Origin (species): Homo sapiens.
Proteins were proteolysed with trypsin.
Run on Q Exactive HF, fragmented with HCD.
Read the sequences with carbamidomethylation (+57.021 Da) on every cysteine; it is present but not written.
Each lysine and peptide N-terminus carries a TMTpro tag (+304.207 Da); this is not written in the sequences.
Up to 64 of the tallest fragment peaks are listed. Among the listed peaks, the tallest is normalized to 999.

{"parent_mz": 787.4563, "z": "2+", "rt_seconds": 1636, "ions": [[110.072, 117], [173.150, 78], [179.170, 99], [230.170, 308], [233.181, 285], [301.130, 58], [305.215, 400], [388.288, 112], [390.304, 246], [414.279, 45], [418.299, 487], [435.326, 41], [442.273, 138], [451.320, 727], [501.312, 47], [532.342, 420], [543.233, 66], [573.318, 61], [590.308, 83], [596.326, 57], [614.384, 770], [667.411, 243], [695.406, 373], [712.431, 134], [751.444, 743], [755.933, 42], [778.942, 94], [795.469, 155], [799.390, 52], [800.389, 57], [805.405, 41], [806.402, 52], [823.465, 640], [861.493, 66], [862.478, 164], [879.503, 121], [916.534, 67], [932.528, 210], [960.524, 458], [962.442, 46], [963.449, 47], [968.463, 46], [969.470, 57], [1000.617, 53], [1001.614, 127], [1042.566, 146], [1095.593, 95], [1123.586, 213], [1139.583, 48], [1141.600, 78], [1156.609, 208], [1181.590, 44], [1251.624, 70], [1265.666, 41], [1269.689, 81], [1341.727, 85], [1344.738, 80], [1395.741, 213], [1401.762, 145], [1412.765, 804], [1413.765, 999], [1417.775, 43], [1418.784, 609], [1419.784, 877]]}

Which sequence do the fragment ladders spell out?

Precursor m/z 787.4563, charge 2+, neutral mass 1572.898 Da.

y series, C-terminal residue first, counted from water plus a proton (19.018):
y1 451.320: +432.302 = K(+304.21)
y2 614.384: +163.064 = Y
y3 751.444: +137.060 = H
y4 879.503: +128.059 = Q
y5 1042.566: +163.063 = Y
y6 1156.609: +114.043 = N
Step from the last y ion to MH+: 417.30 = L/I with the terminal +304.21

b ions, from the N-terminus, starting at a proton (1.007):
b1 418.299: +417.292 = L/I with the terminal +304.21
b2 532.342: +114.043 = N
b3 695.406: +163.064 = Y
b4 823.465: +128.059 = Q
b5 960.524: +137.059 = H
b6 1123.586: +163.062 = Y
MH+ - H2O - last b ion: 432.31 = K(+304.21)

The match is LNYQHYK (calculated mass 1572.891 Da). Note that the steps do not separate L from I.

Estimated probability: 99%
Annotation: 110.072 (imm(H)), 301.130 (HY internal), 305.215 (intact tag), 390.304 (a1), 418.299 (b1), 451.320 (y1), 532.342 (b2), 543.233 (NYQH internal), 614.384 (y2), 667.411 (a3), 695.406 (b3), 751.444 (y3), 778.942 (precursor-17^2), 795.469 (a4), 823.465 (b4), 861.493 (y4-18), 862.478 (y4-17), 879.503 (y4), 932.528 (a5), 960.524 (b5), 1042.566 (y5), 1095.593 (a6), 1123.586 (b6), 1139.583 (y6-17), 1156.609 (y6)